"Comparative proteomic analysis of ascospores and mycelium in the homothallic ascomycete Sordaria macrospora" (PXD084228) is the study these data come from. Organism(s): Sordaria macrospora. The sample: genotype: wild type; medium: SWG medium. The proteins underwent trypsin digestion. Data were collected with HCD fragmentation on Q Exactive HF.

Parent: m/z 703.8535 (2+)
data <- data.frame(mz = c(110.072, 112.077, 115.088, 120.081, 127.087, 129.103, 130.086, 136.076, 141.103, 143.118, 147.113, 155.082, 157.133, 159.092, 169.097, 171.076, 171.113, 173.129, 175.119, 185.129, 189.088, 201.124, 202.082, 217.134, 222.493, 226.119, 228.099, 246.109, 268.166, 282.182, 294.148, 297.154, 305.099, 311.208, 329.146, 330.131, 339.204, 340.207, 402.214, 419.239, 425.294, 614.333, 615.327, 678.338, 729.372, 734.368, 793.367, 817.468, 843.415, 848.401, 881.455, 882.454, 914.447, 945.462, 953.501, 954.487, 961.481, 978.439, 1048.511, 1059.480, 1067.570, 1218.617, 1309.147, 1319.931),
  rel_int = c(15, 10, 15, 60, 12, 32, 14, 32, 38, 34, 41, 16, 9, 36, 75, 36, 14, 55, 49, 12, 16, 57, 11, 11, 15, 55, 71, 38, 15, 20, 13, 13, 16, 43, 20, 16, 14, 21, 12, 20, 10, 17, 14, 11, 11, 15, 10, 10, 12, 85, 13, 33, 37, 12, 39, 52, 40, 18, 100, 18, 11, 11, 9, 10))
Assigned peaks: 175.119: y1, 419.239: y3, 734.368: y6, 848.401: y7, 961.481: y8, 1048.511: y9, 1218.617: y11, 189.088: b2, 246.109: b3, 402.214: y3-NH3, 171.076: b2-H2O, 228.099: b3-H2O, 120.081: immonium F
Best candidate: STGLSLNSNNPFR [high]
Modifications: none
Monoisotopic mass: 1405.6950 Da
Error: -1.8 ppm
Explained intensity: 33%
Cleavages seen: 8 of 12
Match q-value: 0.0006
From protein: Pal1 cell morphology protein (SMACR_01364, A0A8S8ZXC7)
Protein positions: 13-25
Species: Sordaria macrospora